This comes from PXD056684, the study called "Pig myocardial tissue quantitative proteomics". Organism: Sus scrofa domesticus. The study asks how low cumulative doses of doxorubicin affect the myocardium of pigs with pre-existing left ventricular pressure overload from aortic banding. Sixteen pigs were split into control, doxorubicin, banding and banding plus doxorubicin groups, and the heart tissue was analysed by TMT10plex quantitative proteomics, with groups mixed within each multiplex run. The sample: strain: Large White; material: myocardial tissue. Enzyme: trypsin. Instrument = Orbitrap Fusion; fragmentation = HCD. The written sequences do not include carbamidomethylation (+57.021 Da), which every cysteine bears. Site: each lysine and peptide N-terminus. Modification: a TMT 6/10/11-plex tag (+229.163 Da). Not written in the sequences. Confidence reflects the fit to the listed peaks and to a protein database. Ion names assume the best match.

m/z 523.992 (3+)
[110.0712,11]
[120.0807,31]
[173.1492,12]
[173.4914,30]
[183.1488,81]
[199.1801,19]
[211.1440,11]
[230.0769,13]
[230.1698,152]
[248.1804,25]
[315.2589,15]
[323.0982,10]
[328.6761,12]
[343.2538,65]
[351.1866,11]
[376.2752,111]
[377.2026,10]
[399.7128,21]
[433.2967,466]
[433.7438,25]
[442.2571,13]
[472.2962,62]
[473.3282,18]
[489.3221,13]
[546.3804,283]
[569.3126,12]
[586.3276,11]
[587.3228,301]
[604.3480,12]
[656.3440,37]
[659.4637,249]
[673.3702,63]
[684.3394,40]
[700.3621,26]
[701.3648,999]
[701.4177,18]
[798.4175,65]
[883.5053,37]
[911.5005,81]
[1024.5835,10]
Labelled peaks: [(376.28, "y1"), (433.30, "y2"), (546.38, "y3"), (659.46, "y4"), (343.25, "b1"), (472.30, "b2"), (587.32, "b3"), (701.36, "b4"), (798.42, "b5"), (911.50, "b6"), (1024.58, "b7"), (569.31, "b3-H2O"), (684.34, "b4-NH3"), (315.26, "a1"), (673.37, "a4"), (883.51, "a6"), (183.15, "int(PI-CO)"), (211.14, "int(PI)"), (230.08, "int(DN)"), (230.17, "intact tag")]
ID: LEDNPIILGK
Match probability: 0.99
Monoisotopic mass: 1568.9543 Da; Protein: Mimecan (OGN, A0A8D0X3E2); Residues: 272-281; Species: Sus scrofa; Stretches of unproven order: none